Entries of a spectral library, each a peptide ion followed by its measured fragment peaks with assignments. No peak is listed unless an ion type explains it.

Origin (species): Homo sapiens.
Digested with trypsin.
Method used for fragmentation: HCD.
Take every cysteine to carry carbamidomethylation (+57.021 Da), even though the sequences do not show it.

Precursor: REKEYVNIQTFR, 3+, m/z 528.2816
120.0809   0.15 <F immonium>
136.0757   0.32 <Y immonium>
158.0925   0.06 <y1-NH3+>
175.1189   0.34 <y1+>
263.1416   0.13 <b4-H2O++>
286.1500   0.07 <b2+>
305.1589   0.06 <y2-NH3+>
322.1878   0.08 <y2+>
353.6794   0.16 <b5++>
380.7064   0.08 <y6-H2O++>
397.2175   0.49 <b3-NH3+>
403.2136   0.15 <b6++>
414.2454   0.12 <b3+>
423.2347   0.46 <y3+>
451.7210   0.12 <b7-NH3++>
460.2345   0.08 <b7++>
508.2628   0.06 <b8-NH3++>
515.2942   0.07 <a4+>
516.7762   0.06 <b8++>
517.2765   0.06 <b8++ iso1>
522.6092   0.08 <precursor-NH3+++>
525.2785   0.05 <b4-H2O+>
533.2838   0.12 <y4-H2O+>
534.2676   0.20 <y4-NH3+>
543.2880   0.20 <b4+>
551.2932   1.00 <y4+>
664.3771   0.55 <y5+>
678.3536   0.12 <a5+>
706.3491   0.21 <b5+>
761.3956   0.10 <y6-NH3+>
777.4223   0.14 <a6+>
778.4200   0.87 <y6+>
805.4201   0.19 <b6+>
877.4863   0.10 <y7+>
902.4391   0.08 <b7-NH3+>
919.4613   0.20 <b7+>
Confidence: 99%

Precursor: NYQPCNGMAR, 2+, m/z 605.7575
101.0714   0.11 <Q immonium>
136.0757   0.11 <Y immonium>
175.1185   0.03 <y1+>
250.1180   0.41 <a2+>
278.1131   0.12 <b2+>
292.1297   0.02 <internal YQ>
346.1363   0.03 <y6-NH3++>
389.1447   0.03 <b3-NH3+>
403.1747   0.11 <y7++>
406.1722   0.17 <b3+>
434.2158   0.02 <y4+>
548.2596   0.05 <y5+>
708.2849   0.07 <y6+>
788.3099   0.02 <y7-NH3+>
805.3428   1.00 <y7+>
916.3701   0.05 <y8-NH3+>
933.3995   0.16 <y8+>
Confidence: 99%

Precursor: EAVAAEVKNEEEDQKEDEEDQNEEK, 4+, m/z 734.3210
102.0555   0.17 <a1+>
129.1022   0.68 <y1-H2O+>
143.1172   0.12 <internal AV-CO>
171.1130   0.10 <internal AV>
173.0921   0.50 <a2+>
183.0761   0.29 <b2-H2O+>
201.0864   0.35 <b2+>
258.1452   0.08 <y2-H2O+>
276.1548   0.08 <y2+>
282.1445   0.69 <b3-H2O+>
300.1558   0.10 <b3+>
342.2102   0.08 <internal VKN>
353.1803   0.72 <b4-H2O+>
371.1924   0.14 <b4+>
424.2167   0.27 <b5-H2O+>
553.2606   0.08 <b6-H2O+>
752.3074   0.13 <y12-NH3++>
760.8149   0.27 <y12++>
762.3340   0.08 <y6+>
788.6671   0.15 <y19+++>
789.0013   0.31 <y19+++ iso1>
818.3345   0.10 <y13++>
818.8301   0.14 <y13++ iso1>
831.6730   0.29 <y20+++>
855.3603   1.00 <y21+++>
873.3699   0.14 <y7-H2O+>
879.0428   0.90 <y22+++>
882.8441   0.13 <y14++>
912.0566   0.27 <y23+++>
947.3771   0.15 <y15++>
1264.4677   0.10 <y10+>
Confidence: 99%

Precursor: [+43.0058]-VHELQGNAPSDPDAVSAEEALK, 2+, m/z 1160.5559
129.1017   0.12 <y1-H2O+>
147.1124   0.17 <y1+>
260.1961   0.16 <y2+>
267.1082   0.25 <internal HE>
280.1396   0.65 <b2+>
284.1230   0.11 <internal PDA>
300.1180   0.07 <internal PSD>
331.2330   0.17 <y3+>
380.1928   0.07 <internal HEL>
381.1884   0.13 <a3+>
383.1918   0.15 <internal PDAV>
409.1817   1.00 <b3+>
460.2755   0.12 <y4+>
512.1978   0.07 <internal PSDPD>
522.2661   0.46 <b4+>
571.3041   0.07 <y5-H2O+>
583.2348   0.07 <internal PSDPDA>
589.3193   0.15 <y5+>
650.3224   0.24 <b5+>
660.3586   0.10 <y6+>
707.3448   0.11 <b6+>
747.3857   0.32 <y7+>
804.3611   0.07 <b7-NH3+>
821.3812   0.17 <b7+>
846.4588   0.06 <y8+>
875.4041   0.15 <b8-NH3+>
892.4264   0.32 <b8+>
917.4907   0.30 <y9+>
1129.5724   0.85 <y11+>
1428.6831   0.41 <y14+>
1499.7322   0.09 <y15+>
1500.7433   0.13 <y15+ iso1>
Confidence: 99%

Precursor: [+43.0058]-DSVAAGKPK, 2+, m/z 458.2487
129.1025   0.46 <y1-H2O+>
130.0865   0.03 <y1-NH3+>
131.0454   0.09 <a1+>
143.1183   0.08 <internal VA-CO>
147.1132   0.10 <y1+>
159.0405   0.14 <b1+>
159.1132   0.18 <internal SV-CO>
169.0975   0.03 <internal SV-H2O>
171.1132   0.05 <internal VA>
186.1242   0.57 <internal GK>
187.1082   0.06 <internal SV>
218.0777   0.03 <a2+>
226.1555   0.11 <y2-H2O+>
228.0620   0.18 <b2-H2O+>
240.1349   0.02 <internal SVA-H2O>
244.1661   0.52 <y2+>
246.0725   0.35 <b2+>
257.1614   0.18 <internal AGK>
258.1455   0.06 <internal SVA>
286.1825   0.03 <y6++>
317.1464   0.06 <a3+>
327.1306   0.25 <b3-H2O+>
328.1985   0.20 <internal AAGK>
335.7159   0.02 <y7++>
345.1411   0.19 <b3+>
354.2151   0.02 <internal AGKP>
372.2609   0.05 <y3+>
416.1785   0.09 <b4+>
429.2823   0.22 <y4+>
500.3197   0.47 <y5+>
571.3570   1.00 <y6+>
670.4258   0.10 <y7+>
757.4583   0.08 <y8+>
Confidence: 99%